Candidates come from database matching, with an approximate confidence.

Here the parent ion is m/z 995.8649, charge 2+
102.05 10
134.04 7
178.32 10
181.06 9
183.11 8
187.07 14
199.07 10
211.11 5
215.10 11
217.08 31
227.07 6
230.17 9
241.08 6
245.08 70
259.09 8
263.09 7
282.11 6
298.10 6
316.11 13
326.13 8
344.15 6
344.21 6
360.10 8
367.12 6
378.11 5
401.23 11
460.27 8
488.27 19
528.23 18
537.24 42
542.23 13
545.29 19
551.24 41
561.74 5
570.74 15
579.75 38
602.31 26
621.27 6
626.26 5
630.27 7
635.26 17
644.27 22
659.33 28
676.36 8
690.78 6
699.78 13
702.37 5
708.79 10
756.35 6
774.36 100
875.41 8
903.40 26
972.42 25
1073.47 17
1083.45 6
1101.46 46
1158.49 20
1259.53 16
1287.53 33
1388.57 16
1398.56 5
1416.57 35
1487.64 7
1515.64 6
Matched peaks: 134.04 [y1 +D]; 263.09 [y2 +E]; 378.11 [y3 +D]; 344.21 [b2 +(+229.16)-GG]; 401.23 [b3 +G]; 488.27 [b4 +S]; 545.29 [b5 +G]; 602.31 [b6 +G]; 659.33 [b7 +G]; 774.36 [b8 +D]; 903.40 [b9 +E]; 245.08 [y2-18]; 360.10 [y3-18]; 756.35 [b8-18]; 972.42 [b10-98]; 1101.46 [b11-98]; 1158.49 [b12-98]; 1287.53 [b13-98]; 1416.57 [b14-98]; 1515.64 [b15-98]; 460.27 [a4]; 875.41 [a9]; 187.07 [internal EG]; 215.10 [internal VD]; 241.08 [internal EE-18]; 259.09 [internal EE]; 298.10 [internal EGE-18]; 316.11 [internal EGE]; 326.13 [internal EVD-18]; 344.15 [internal EVD]; 102.05 [E immonium]; 230.17 [tag ion]
First choice: (+229.16)-GGGSGGGDES(+79.97)EGEEVDED (prob. 99%)
PTMs: a TMT 6/10/11-plex tag on the N-terminus and phosphorylation on S10; Precursor error: -0.5 ppm; Matched intensity: 59%; Bond coverage: 11 of 17; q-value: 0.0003; Taxon: Mus musculus; Precursor neutral mass: 1989.715 Da; Stretches of unproven order: G1-G2, S10-V15

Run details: The sample comes from Mus musculus. Sample details: strain: C57BL/6J; material: quadriceps muscle; extract: TiO2 phosphopeptide enrichment (acetyl-lysine flow-through); sex: female; mixed groups: young, aged, aged + Corylin, pooled reference. Proteins were subjected to digestion with trypsin. The spectra were recorded on Orbitrap Fusion Lumos.